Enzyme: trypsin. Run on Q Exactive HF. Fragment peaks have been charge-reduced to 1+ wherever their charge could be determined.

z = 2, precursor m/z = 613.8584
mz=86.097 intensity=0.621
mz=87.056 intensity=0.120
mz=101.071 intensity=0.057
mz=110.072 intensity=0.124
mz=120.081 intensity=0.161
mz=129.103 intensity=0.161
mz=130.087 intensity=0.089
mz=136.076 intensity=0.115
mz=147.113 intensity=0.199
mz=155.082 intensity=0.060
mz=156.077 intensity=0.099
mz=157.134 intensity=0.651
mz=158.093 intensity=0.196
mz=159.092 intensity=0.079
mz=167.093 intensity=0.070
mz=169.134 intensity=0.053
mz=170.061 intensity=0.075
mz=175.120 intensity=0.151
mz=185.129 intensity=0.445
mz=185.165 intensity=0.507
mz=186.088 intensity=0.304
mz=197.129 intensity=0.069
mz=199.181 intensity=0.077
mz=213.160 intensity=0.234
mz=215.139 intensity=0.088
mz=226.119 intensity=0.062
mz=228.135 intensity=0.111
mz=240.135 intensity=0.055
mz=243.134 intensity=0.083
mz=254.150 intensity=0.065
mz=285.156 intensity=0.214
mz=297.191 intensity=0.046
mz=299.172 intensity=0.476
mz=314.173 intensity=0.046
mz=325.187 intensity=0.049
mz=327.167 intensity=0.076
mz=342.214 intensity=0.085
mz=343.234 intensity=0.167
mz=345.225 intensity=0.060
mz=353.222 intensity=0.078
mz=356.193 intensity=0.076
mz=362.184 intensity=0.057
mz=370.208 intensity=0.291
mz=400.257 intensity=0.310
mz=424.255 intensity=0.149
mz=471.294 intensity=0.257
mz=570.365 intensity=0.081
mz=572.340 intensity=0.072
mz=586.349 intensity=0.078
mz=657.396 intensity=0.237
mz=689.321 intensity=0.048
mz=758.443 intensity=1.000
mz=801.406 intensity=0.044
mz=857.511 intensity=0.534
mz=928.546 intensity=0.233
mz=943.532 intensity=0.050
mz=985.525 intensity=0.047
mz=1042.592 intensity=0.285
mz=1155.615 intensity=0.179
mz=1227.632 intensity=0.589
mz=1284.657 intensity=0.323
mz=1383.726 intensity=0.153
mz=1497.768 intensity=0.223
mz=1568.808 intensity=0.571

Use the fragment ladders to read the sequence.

The precursor ion (m/z 613.8584, charge 2+) has a neutral mass of 1225.702 Da.

Here is the y series, read from the C-terminus and starting from water plus a proton (19.018):
y1 147.113: +128.095 = K
y3 343.234: +196.121 = a gap (could be P + V, in either order)
y4 400.257: +57.023 = G
y5 471.294: +71.037 = A
y6 570.365: +99.071 = V
y7 657.396: +87.031 = S
y8 758.443: +101.047 = T
y9 857.511: +99.068 = V
y10 928.546: +71.035 = A
y11 1042.592: +114.046 = N
Last y ion to whole peptide (MH+): 184.12 = a gap (could be A + L/I, in either order)

b series, read from the N-terminus, starting from a proton (1.007):
b2 185.129: +184.122 = a gap (could be A + L/I, in either order)
b3 299.172: +114.043 = N
b4 370.208: +71.036 = A

Combined: {184.122}NAVTSVAG{196.121}K. These steps give only the mass of each gap.

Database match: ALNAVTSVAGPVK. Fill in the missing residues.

The gap of 184.122 is AL, calculated 184.121.
The gap of 196.121 is PV, calculated 196.121.
Whole peptide: calculated 1225.703 Da, measured 1225.702.

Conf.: 99%
Fragment matches: [(86.10, "L/I immonium"), (87.06, "N immonium"), (129.10, "y1-H2O"), (130.09, "y1-NH3"), (147.11, "y1"), (155.08, "int GP"), (157.13, "a2"), (158.09, "int NA-CO"), (169.13, "int PV-CO"), (185.13, "b2"), (186.09, "int NA"), (197.13, "int PV"), (226.12, "int AGP"), (228.14, "int LN"), (254.15, "int GPV"), (285.16, "int NAV"), (299.17, "b3"), (325.19, "int VAGP"), (342.21, "a4"), (343.23, "y3"), (370.21, "b4"), (400.26, "y4"), (471.29, "y5"), (570.37, "y6"), (657.40, "y7"), (758.44, "y8"), (857.51, "y9"), (928.55, "y10"), (1042.59, "y11")]